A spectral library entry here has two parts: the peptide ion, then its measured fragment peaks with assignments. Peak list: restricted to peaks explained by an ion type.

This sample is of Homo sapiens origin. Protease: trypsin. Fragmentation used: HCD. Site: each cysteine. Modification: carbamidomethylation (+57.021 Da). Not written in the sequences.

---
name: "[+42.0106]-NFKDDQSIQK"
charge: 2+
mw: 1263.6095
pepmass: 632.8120
peak_mz: [120.081,129.103,130.086,147.113,157.061,201.124,257.162,258.145,275.172,276.171,304.130,388.255,415.200,475.288,547.257,554.784,603.347,624.300,662.279,718.372,833.398,859.359,961.501,1108.565]
relInt: [70,87,25,39,8,8,21,44,35,33,6,7,6,22,7,23,33,10,13,21,100,8,38,11]
ann: ["F immonium","y1-H2O","y1-NH3","y1","b1","SI internal","y2-H2O","y2-NH3","y2","FK internal","b2","y3","b3-NH3","y4","b4","y9^2+","y5","parent-NH3^2+","b5","y6","y7","b7-H2O","y8","y9"]
Reliability: 99%